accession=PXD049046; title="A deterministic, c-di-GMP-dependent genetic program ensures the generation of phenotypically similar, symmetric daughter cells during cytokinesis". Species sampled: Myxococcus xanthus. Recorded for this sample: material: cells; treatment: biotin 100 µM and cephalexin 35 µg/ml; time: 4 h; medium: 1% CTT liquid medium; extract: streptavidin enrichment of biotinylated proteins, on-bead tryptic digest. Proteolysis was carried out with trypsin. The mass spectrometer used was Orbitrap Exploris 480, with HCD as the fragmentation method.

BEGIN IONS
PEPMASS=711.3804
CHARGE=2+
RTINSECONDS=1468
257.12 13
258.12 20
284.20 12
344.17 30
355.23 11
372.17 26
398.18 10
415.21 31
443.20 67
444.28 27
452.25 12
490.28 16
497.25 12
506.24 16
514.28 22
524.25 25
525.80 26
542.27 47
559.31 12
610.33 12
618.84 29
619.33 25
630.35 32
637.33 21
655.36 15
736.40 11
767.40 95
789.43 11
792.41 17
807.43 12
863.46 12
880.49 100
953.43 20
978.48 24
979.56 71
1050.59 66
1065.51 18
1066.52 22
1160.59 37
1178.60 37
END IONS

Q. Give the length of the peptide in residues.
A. 14 residues in total.

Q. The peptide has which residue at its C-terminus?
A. Lysine, K.

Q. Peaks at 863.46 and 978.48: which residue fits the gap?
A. The separation is 115.02, consistent with aspartate (D) at residue mass 115.03.

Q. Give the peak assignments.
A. 258.12 is internal AW | 284.20 is internal AVI | 344.17 is a4 | 372.17 is b4 | 415.21 is a5 | 443.20 is b5 | 444.28 is y4 | 490.28 is y9++ | 514.28 is a6 | 525.80 is y10++ | 542.27 is b6 | 559.31 is y5 | 610.33 is y11-NH3++ | 618.84 is y11++ | 630.35 is y6 | 655.36 is b7 | 767.40 is y7 | 792.41 is b8 | 863.46 is b9 | 880.49 is y8 | 978.48 is b10 | 979.56 is y9 | 1050.59 is y10 | 1065.51 is b11 | 1066.52 is b11 isotope | 1160.59 is b12-H2O | 1178.60 is b12

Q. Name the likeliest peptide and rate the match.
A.
1. GGAWAVIHADSLPK [confident, 99%]

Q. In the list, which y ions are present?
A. y4, y5, y6, y7, y8, y9, y10 and y11.

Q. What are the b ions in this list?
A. b4, b5, b6, b7, b8, b9, b10, b11 and b12.